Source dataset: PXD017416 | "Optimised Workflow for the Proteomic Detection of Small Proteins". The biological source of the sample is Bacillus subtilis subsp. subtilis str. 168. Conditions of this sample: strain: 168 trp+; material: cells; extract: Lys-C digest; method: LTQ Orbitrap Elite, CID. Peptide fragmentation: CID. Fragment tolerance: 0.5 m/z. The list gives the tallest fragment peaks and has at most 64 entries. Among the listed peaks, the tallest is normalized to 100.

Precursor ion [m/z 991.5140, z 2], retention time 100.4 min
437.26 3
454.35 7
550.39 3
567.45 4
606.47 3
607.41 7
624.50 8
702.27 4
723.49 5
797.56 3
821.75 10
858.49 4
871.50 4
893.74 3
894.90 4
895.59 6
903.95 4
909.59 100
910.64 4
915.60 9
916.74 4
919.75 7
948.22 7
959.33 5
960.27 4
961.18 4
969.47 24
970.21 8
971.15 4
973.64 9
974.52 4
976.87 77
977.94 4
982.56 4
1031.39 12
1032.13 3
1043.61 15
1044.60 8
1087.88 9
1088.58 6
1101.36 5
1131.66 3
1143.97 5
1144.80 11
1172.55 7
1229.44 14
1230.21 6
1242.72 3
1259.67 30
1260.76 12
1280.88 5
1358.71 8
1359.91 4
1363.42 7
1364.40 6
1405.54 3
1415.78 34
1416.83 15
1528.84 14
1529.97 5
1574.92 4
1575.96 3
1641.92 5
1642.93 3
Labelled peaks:
- 702.27: y6
- 858.49: y7
- 915.60: y8
- 1043.61: y10
- 1172.55: y11
- 1259.67: y12
- 1358.71: y13
- 1415.78: y14
- 1528.84: y15
- 1641.92: y16
- 821.75: y16^2
- 919.75: y18^2
- 454.35: b4
- 567.45: b5
- 624.50: b6
- 723.49: b7
- 1280.88: b13
- 1574.92: b15
- 969.47: y9-NH3
- 1242.72: y12-NH3
- 606.47: b6-H2O
- 909.59: b18-H2O^2
- 982.56: prec-H2O^2
- 916.74: y8 M+1
- 1044.60: y10 M+1
- 1260.76: y12 M+1
- 1359.91: y13 M+1
- 1416.83: y14 M+1
- 1529.97: y15 M+1
- 1575.96: b15 M+1
- 1642.93: y16 M+1
First choice: [Carbamidomethyl]-SPVILGVSEGAGRYMGGFK
Match probability: 60%